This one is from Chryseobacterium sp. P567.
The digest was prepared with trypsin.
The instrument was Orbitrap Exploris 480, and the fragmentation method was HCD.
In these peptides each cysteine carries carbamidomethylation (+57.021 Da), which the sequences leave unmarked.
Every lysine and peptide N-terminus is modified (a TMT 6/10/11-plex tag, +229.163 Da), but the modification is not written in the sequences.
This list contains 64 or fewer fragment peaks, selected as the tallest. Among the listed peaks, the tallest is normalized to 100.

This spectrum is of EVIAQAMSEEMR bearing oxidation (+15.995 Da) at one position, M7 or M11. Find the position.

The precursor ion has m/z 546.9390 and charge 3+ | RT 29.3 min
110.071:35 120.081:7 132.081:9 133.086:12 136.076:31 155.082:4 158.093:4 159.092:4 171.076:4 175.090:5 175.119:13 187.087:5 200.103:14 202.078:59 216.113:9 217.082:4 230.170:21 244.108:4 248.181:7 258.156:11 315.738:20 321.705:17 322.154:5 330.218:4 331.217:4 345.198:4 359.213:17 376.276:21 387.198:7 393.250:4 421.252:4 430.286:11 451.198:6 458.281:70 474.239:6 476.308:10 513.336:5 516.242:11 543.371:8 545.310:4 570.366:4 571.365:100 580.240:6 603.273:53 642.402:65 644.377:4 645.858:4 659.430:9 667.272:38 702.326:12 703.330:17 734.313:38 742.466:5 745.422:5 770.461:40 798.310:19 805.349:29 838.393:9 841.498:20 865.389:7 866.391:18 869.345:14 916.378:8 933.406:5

So it is M11: EVIAQAMSEEM(ox)R. On the basis of y3 at 451.198, y4 at 580.240 and y5 at 667.272, the site that fits is M11, not M7.

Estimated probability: 0.99
Peak assignments: 158.093 y1-17, 175.119 y1, 200.103 int. AQ, 217.082 int. SE, 230.170 tag ion, 258.156 y2-64, 322.154 y2, 331.217 a1, 359.213 b1, 387.198 y3-64, 430.286 a2, 451.198 y3, 458.281 b2, 516.242 y4-64, 543.371 a3, 571.365 b3, 580.240 y4, 603.273 y5-64, 642.402 b4, 667.272 y5, 734.313 y6-64, 742.466 a5, 770.461 b5, 798.310 y6, 805.349 y7-64, 841.498 b6, 869.345 y7, 933.406 y8-64